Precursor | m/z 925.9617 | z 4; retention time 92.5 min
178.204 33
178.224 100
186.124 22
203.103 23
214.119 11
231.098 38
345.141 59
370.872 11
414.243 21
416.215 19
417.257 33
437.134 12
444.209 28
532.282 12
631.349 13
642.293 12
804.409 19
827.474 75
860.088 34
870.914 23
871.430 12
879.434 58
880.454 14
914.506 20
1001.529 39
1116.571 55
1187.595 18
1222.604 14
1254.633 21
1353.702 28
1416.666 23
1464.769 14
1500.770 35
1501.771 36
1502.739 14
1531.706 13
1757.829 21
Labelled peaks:
186.124	internal NV-CO
203.103	a2
214.119	internal NV
231.098	b2
345.141	b3
414.243	y6++
416.215	a4
417.257	y2
444.209	b4
532.282	y3
631.349	y4
642.293	internal PLMDNA
827.474	y6
870.914	y15-NH3++
879.434	y15++
914.506	y7
1001.529	y8
1116.571	y9
1187.595	y10
1222.604	y21++
1416.666	y12
1757.829	y15
Suggested sequence: TENVFVDEPLIHATTYIPLMDNADSSPVVDK[+114.0429]R
Certainty: fairly high, 90%
Mods: a diglycine remnant of ubiquitin on K31
Calculated mass: 3699.8090 Da
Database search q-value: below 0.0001
Source protein: Kinectin (KTN1, Q86UP2)
Observed mass: 3699.818 Da

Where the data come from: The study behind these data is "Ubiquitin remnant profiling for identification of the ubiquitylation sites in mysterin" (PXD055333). Taxon: Homo sapiens. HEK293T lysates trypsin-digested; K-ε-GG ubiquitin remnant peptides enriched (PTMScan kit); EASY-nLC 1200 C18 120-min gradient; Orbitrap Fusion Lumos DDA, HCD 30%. Sample details: strain: HEK293T; material: cells; genotype: mysterin RING finger and RZ finger mutant (H4014N/H4509A) overexpression; extract: K-ε-GG ubiquitin remnant peptide enrichment. Protease used: trypsin. MS2 spectra: HCD, acquired on Orbitrap Fusion Lumos.